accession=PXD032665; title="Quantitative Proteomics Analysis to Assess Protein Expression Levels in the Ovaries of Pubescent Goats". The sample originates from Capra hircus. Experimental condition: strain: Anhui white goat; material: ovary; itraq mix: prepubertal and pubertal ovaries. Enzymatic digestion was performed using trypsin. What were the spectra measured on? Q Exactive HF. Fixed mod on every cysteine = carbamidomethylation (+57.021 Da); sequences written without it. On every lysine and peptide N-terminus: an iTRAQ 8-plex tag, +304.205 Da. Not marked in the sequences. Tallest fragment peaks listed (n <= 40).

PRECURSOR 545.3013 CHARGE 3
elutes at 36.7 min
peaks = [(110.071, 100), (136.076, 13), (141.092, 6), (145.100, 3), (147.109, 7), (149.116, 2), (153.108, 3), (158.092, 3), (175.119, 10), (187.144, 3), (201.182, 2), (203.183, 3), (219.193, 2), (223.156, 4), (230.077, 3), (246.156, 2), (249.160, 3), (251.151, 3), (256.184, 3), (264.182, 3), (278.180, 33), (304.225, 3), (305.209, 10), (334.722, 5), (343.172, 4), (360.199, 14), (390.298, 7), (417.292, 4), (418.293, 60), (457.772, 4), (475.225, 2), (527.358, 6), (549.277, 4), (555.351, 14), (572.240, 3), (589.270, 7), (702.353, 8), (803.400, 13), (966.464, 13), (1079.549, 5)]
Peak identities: 175.119 is y(1), 246.156 is y(2), 360.199 is y(3), 475.225 is y(4), 589.270 is y(5), 702.353 is y(6), 803.400 is y(7), 966.464 is y(8), 1079.549 is y(9), 418.293 is b(1), 555.351 is b(2), 278.180 is b(2)^2, 334.722 is b(3)^2, 158.092 is y(1)-NH3, 343.172 is y(3)-NH3, 572.240 is y(5)-NH3, 457.772 is b(5)-H2O^2, 390.298 is a(1), 527.358 is a(2), 223.156 is int(HL-CO), 230.077 is int(ND), 251.151 is int(HL), 110.071 is imm. H, 136.076 is imm. Y
Best candidate: IHLYTLNDNAR
Reliability: secure, 99%
Formula: C65[13C]7H116N21[15N]O21 | Mass error: -4.3 ppm | Explained intensity: 84% | Bonds covered: 10 of 10 | Taxon: Capra hircus | Measured neutral mass: 1632.882 Da